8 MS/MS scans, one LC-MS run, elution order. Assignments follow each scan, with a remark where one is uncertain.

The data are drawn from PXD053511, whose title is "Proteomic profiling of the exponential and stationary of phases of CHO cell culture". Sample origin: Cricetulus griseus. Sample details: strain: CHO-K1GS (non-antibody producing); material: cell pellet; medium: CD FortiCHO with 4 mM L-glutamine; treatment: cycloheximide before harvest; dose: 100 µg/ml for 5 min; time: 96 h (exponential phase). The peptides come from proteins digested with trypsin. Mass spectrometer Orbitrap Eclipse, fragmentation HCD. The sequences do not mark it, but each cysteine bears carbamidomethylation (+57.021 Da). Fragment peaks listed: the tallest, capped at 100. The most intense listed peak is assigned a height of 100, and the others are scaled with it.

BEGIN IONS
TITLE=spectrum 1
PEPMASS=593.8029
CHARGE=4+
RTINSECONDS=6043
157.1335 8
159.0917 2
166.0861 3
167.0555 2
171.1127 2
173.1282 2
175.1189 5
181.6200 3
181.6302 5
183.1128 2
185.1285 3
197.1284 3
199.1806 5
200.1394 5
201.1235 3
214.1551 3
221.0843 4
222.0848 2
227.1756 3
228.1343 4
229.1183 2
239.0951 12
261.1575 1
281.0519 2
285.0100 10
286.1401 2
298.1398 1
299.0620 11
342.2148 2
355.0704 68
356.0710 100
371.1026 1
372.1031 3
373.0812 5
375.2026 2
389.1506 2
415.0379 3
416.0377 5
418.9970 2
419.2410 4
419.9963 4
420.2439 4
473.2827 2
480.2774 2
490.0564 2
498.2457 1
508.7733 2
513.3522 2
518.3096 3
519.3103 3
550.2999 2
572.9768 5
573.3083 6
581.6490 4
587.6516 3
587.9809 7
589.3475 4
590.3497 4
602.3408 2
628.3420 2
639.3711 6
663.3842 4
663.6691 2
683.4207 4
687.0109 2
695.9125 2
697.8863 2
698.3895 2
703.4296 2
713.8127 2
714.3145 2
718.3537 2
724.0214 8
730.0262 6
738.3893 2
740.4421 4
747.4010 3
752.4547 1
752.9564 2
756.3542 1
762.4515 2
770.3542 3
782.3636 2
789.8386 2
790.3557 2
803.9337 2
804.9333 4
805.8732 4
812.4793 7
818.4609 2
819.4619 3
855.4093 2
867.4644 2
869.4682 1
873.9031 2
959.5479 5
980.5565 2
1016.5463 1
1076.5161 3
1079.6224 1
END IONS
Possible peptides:
- AIEALKEFNEDGALAVLQQFK and a calcium ion in place of two protons (+37.947 Da), position not fixed by the fragments (40%)
Peaks accounted for:
a2	157.1335
y19^3	730.0262
y5	663.3842
b15^2	805.8732
b14^2	770.3542
b2	185.1285
b13^2 isotope	714.3145
b9^2	508.7733
y18^3	687.0109
b13^2	713.8127
y15^2	873.9031
b5-H2O	480.2774
b16^2	855.4093
y6	762.4515
y4	550.2999
b9	1016.5463

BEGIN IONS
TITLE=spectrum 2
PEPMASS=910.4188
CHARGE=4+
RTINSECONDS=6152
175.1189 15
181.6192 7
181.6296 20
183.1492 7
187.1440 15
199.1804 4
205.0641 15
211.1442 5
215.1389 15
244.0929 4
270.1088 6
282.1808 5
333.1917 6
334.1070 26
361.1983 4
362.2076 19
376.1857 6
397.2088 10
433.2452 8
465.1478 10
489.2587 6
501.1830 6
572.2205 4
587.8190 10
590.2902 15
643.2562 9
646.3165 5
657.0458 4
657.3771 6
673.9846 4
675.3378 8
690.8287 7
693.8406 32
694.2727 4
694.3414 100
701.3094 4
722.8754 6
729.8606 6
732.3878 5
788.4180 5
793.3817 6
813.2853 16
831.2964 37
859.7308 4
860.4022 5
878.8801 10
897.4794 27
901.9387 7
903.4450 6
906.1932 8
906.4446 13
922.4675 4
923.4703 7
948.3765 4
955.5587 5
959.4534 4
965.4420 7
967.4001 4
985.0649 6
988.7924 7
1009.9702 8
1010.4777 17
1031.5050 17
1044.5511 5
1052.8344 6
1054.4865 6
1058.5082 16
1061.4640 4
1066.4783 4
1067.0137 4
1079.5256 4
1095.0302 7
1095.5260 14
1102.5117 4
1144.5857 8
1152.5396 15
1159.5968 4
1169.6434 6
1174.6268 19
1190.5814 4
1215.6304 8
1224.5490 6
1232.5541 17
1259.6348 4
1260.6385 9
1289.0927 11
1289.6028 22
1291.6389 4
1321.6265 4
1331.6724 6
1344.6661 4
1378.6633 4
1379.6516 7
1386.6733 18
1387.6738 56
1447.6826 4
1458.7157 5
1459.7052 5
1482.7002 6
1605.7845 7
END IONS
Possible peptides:
- M[+15.9949]GEMPLADSILCDGLTDAFHNYHMGITAENVAK picked at isotope +1 (90%)
Peaks accounted for:
b3	334.1070
y23^2 isotope	1289.6028
y18^2 isotope	1010.4777
y22^2	1232.5541
y29^3	1058.5082
b2	205.0641
y21^2	1152.5396
y20^2 isotope	1095.5260
y23^2	1289.0927
b4	465.1478
y18^2	1009.9702
y20^2	1095.0302
y16^2	901.9387
b3-CH4SO	270.1088
y7	732.3878
y17^2	959.4534
y13	1447.6826
b10	1061.4640
b9	948.3765
y23^3	859.7308

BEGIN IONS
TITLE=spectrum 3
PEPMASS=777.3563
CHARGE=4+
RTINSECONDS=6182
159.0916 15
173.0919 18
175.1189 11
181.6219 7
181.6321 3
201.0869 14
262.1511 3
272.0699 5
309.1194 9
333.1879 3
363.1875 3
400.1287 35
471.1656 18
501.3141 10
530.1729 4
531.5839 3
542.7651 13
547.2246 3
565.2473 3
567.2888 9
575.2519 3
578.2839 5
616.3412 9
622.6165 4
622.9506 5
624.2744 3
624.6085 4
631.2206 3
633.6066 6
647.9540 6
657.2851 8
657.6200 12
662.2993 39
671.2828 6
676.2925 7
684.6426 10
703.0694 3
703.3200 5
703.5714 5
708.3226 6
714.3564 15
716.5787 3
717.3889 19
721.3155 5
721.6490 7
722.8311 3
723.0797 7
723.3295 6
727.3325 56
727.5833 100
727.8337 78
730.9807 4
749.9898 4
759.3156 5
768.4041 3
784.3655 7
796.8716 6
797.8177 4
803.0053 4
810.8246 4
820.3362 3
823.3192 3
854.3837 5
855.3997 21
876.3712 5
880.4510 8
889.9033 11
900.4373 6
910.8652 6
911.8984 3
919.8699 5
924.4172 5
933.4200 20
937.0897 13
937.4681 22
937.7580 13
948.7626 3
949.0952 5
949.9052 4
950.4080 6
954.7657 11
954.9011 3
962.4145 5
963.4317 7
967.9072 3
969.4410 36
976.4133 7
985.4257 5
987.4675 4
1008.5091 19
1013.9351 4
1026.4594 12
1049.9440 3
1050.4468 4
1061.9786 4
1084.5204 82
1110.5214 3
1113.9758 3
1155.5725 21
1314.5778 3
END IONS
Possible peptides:
- AEPPQCTSLAWSADGQTLFAGYTDNLVR + a potassium ion in place of a proton (+37.956 Da) (site open) (90%)
Peaks accounted for:
y26^4 isotope	727.5833
y26^4 2nd isotope	727.8337
y26^4	727.3325
y8	937.4681
y10	1155.5725
y17^2	933.4200
y6	717.3889
y9	1008.5091
a2	173.0919
W immonium	159.0916
b2	201.0869
y18^2	1026.4594
y16^2	889.9033
y1	175.1189
y4	501.3141
y5	616.3412
y7	880.4510
int. PPQCTS	671.2828
y17-H2O^2	924.4172
y15^2	854.3837
y10^2	578.2839
y25^4 isotope	703.3200
y25^4 2nd isotope	703.5714
y19^2	1061.9786
y25^4	703.0694

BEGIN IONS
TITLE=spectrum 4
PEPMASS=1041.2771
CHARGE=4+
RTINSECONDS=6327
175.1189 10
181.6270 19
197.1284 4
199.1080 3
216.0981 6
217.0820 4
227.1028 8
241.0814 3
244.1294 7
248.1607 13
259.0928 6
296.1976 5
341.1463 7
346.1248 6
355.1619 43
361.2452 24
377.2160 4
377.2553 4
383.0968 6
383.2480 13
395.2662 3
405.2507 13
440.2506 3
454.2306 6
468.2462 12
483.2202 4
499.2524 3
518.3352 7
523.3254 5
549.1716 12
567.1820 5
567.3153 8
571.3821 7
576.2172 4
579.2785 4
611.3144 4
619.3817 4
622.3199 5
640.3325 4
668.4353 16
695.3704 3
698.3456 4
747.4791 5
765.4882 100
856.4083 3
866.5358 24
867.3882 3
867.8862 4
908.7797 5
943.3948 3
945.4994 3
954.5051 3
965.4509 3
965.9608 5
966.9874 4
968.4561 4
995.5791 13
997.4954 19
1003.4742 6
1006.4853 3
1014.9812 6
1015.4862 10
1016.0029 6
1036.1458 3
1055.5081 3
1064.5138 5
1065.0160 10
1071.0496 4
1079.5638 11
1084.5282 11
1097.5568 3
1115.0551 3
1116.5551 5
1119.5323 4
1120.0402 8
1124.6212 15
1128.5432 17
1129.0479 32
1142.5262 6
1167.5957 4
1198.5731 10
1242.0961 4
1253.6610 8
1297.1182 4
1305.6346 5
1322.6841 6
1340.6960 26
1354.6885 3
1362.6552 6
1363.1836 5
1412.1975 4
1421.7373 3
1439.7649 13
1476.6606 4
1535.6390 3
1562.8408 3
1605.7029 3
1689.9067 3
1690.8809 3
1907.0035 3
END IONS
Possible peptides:
- SQS[+79.9663]PSPPSLSEDLEKAPVVVQPEQIVSEEETPPPLLTK (95%)
Peaks accounted for:
y7	765.4882
int. QPE	355.1619
b21^2 isotope	1129.0479
y12	1340.6960
y8	866.5358
y3	361.2452
b21^2	1128.5432
y6	668.4353
y10	1124.6212
y2	248.1607
y13	1439.7649
y9	995.5791
int. PPPL	405.2507
y7^2	383.2480
int. PEQI	468.2462
b5-H2O	549.1716
b21-H3PO4^2	1079.5638
b19^2 isotope	1015.4862
b20^2 isotope	1065.0160
int. PE	227.1028
y11	1253.6610
int. PEQIV	567.3153
b21-NH3^2	1120.0402
y5	571.3821
int. PPPLL	518.3352
b19^2	1014.9812
int. SEE	346.1248
b2	216.0981
b3	383.0968
y12-H2O	1322.6841
int. EE	259.0928
int. VQPE	454.2306
int. PVV	296.1976
b5	567.1820
y7-H2O	747.4791
b18^2 isotope	965.9608
int. PVVVQ	523.3254
b20^2	1064.5138
int. PPPLLT	619.3817
int. PV	197.1284
b24-NH3^2	1297.1182
b16^2 isotope	867.8862
int. SE	217.0820
b21-H2O^2	1119.5323
int. QPEQ	483.2202
b20-H2O^2	1055.5081
int. EE-H2O	241.0814
y17	1907.0035
y17-NH3^2	945.4994
int. PVVV	395.2662
b18^2	965.4509
b16^2	867.3882
int. TP	199.1080
b9-H2O	943.3948

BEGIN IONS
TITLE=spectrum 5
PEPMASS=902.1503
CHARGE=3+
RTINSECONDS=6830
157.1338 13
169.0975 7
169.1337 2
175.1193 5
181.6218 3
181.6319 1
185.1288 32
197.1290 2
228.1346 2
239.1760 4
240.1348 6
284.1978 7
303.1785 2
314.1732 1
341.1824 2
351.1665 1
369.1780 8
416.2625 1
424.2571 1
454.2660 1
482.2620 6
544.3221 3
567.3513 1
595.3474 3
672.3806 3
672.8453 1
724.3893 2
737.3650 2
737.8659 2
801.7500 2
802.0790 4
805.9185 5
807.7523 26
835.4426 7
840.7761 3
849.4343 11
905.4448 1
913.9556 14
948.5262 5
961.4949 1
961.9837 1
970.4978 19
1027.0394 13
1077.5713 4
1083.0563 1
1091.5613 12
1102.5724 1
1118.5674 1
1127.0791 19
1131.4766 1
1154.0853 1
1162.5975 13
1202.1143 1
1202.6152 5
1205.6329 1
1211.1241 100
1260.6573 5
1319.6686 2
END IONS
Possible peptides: no reliable match

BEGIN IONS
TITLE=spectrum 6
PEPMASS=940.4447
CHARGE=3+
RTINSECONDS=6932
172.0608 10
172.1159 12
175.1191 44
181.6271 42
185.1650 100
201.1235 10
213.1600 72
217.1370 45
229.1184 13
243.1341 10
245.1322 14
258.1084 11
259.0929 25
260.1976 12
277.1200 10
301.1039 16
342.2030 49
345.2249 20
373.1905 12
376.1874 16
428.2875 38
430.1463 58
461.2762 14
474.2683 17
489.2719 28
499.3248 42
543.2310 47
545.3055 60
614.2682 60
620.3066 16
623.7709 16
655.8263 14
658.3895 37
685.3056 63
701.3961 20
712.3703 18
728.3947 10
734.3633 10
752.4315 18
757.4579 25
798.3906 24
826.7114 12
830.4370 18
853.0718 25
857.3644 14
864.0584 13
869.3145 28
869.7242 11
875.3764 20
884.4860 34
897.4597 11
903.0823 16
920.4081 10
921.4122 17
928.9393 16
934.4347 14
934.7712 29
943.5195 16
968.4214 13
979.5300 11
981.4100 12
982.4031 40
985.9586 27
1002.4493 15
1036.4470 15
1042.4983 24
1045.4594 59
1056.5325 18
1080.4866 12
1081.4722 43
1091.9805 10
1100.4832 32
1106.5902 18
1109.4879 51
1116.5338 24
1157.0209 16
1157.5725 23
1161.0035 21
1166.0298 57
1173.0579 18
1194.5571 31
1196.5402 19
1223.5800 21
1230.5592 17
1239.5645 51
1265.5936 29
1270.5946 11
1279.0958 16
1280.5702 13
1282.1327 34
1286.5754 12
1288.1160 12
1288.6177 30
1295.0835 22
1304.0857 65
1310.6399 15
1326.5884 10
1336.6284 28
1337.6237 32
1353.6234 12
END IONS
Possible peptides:
- IVEFLQSFDEITAMTGDGVNDAPALK and a calcium ion in place of two protons (+37.947 Da), position not fixed by the fragments (90%)
Peaks accounted for:
a2	185.1650
b2	213.1600
y24^2	1304.0857
y20^2	1045.4594
y22^2	1166.0298
y23^2	1239.5645
y21^2	1109.4879
b3	342.2030
y5	499.3248
y4	428.2875
y9	884.4860
y21-H2O^2	1100.4832
y13	1288.6177
p-NH3^3	934.7712
b4	489.2719
y12	1157.5725
y24-H2O^2	1295.0835
y11	1056.5325
y23-H2O^2	1230.5592
int. VEF	376.1874
y22-H2O^2	1157.0209
y20-H2O^2	1036.4470
a4	461.2762
p-H2O^3	934.4347
y23^3	826.7114
y25^2	1353.6234
y2	260.1976
y24^3	869.7242
y7	728.3947

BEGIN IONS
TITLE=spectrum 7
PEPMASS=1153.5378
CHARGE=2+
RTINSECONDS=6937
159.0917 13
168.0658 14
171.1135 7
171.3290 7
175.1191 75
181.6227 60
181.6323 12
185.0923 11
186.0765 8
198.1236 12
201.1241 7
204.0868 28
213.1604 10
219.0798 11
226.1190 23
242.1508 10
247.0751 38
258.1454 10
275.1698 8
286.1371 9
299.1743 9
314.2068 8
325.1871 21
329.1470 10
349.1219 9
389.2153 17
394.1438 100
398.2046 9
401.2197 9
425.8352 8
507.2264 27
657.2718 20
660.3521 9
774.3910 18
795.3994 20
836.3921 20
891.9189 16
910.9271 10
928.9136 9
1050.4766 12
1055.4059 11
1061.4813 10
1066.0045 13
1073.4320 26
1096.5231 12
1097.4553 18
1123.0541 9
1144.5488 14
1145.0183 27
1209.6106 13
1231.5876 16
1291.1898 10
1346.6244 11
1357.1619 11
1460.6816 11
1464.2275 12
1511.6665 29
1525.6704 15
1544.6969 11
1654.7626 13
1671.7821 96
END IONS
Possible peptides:
- DMFLQPDLDSLVDFSTANQK with a sodium ion in place of a proton (+21.982 Da); the site is not settled (90%)
Peaks accounted for:
b3	394.1438
y15	1671.7821
b2	247.0751
b13	1511.6665
b4	507.2264
p-NH3^2	1145.0183
int. QP	226.1190
y7	795.3994
y15^2	836.3921
y3	389.2153
y11	1231.5876
y16-NH3^2	891.9189
y10	1144.5488
y15-NH3	1654.7626
int. QP-CO	198.1236
y12	1346.6244
a2	219.0798
int. LQ	242.1508
int. LV	213.1604
y2-NH3	258.1454
y2	275.1698
int. SL	201.1241

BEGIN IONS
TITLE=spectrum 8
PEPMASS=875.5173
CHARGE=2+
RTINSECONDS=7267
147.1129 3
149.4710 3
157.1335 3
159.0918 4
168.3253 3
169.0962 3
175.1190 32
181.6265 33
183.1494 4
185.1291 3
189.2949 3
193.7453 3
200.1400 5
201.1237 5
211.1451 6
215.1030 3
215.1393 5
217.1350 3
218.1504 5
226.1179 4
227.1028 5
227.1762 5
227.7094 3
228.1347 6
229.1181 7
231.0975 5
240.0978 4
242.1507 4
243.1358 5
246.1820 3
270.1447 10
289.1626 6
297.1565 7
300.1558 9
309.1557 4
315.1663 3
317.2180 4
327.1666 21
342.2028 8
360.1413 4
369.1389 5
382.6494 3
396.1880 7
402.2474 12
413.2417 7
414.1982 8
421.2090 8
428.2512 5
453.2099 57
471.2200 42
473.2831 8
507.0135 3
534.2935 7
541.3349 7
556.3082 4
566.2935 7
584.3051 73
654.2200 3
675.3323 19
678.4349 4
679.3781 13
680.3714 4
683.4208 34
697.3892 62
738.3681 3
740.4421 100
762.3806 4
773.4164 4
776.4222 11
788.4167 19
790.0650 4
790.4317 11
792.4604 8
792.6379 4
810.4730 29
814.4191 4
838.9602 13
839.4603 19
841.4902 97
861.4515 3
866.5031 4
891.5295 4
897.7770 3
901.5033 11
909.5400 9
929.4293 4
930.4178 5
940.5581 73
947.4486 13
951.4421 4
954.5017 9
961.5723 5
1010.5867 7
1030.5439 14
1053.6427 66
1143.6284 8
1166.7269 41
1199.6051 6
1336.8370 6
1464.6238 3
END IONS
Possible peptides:
- [+27.9949]-QLGSGLLLVTGPLALNR (90%)
Peaks accounted for:
y7	740.4421
y8	841.4902
b6	584.3051
y9	940.5581
y10	1053.6427
b7	697.3892
b5-H2O	453.2099
b5	471.2200
y11	1166.7269
y6	683.4208
y1	175.1190
b8	810.4730
b3	327.1666
b7-H2O	679.3781
y3	402.2474
b2	270.1447
b9	909.5400
b4	414.1982
y4	473.2831
b8-H2O	792.4604
b6-H2O	566.2935
b10	1010.5867
b4-H2O	396.1880
y13	1336.8370
int. LN	228.1347
y2	289.1626
int. PL	211.1451
int. VT	201.1237
int. LL	227.1762
int. LN-CO	200.1400
b9-H2O	891.5295
a6	556.3082
p-H2O^2	866.5031
a2	242.1507
int. PL-CO	183.1494
b3-H2O	309.1557
int. LGSG	315.1663
int. LA	185.1291
int. LA-CO	157.1335